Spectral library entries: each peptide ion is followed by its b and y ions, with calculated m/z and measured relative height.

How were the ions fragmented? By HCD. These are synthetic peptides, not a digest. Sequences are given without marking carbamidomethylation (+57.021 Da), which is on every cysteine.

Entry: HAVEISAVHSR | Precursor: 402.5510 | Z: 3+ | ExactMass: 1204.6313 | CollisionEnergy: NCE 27
 Product m/z    INTENSITY        label
     399.210          999           y3
     437.214          649           b4
     656.347          549           y6
     498.278          480           y4
     569.315          400           y5
     200.109          360         y3^2
     550.298          320           b5
     209.103          310           b2
     262.151          240           y2
     708.367          220           b7
     249.643          190         y4^2
     328.677          180         y6^2
     499.275          180         y9^2
     637.330          160           b6
     308.172          140           b3
     769.432          120           y7
     175.119          110           y1
     285.161          110         y5^2
     898.474          100           y8
     385.219           80         y7^2
     319.169           60         b6^2
     534.793           60        y10^2
     807.436           60           b8
     449.741           50         y8^2
     472.751           20         b9^2
     219.111           10         b4^2

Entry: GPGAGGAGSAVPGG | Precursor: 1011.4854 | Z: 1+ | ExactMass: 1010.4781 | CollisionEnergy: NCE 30
 Product m/z    INTENSITY        label
     782.379          999          b11
     683.311          393          b10
     468.220          213           b7
     230.114          138           y3
     397.183          117           b6
     525.242          106           b8
     612.274           96           b9
     283.140           85           b4
     340.162           85           b5
     329.182           32           y4
     879.432           32          b12
     936.453           32          b13

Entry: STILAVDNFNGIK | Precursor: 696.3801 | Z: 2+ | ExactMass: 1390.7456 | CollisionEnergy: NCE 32
 Product m/z    INTENSITY        label
     977.505          999           y9
     906.468          736           y8
     807.400          583           y7
     302.171          541           b3
    1090.589          472          y10
     189.087          305           b2
     692.373          305           y6
     431.261          236           y4
     415.255          166           b4
     317.218          139           y3
     578.330          125           y5
     147.113          111           y1
     486.292           97           b5
    1203.673           55          y11
     260.197           28           y2

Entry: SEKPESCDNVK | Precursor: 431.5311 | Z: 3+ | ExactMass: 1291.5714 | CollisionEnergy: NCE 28
 Product m/z    INTENSITY        label
     538.756          999         y9^2
     948.409          340           y8
     635.282          270           y5
     217.082          260           b2
     147.113          230           y1
     722.314          220           y6
     475.251          170           y4
     474.708          120         y8^2
     603.277          100        y10^2
     318.145           80         y5^2
     360.224           60           y3